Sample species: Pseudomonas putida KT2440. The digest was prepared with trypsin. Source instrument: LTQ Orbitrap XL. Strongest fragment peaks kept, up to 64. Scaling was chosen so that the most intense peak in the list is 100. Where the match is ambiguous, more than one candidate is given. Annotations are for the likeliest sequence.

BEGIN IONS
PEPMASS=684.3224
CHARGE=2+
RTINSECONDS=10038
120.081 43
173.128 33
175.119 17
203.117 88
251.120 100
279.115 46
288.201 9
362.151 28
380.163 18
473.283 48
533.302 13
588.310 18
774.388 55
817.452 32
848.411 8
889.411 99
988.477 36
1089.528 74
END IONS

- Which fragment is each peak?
  120.081 F immonium, 175.119 y1, 251.120 a2, 279.115 b2, 288.201 y2, 362.151 b3-H2O, 380.163 b3, 473.283 y4, 588.310 y5, 774.388 y6, 889.411 y7, 988.477 y8, 1089.528 y9

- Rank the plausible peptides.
  FMTVDWDGQIR
P(correct): 99%

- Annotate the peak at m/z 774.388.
  Identity of m/z 774.388: y6 - the last 6 residues (WDGQIR), charge 1+.

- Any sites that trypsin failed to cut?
  Zero.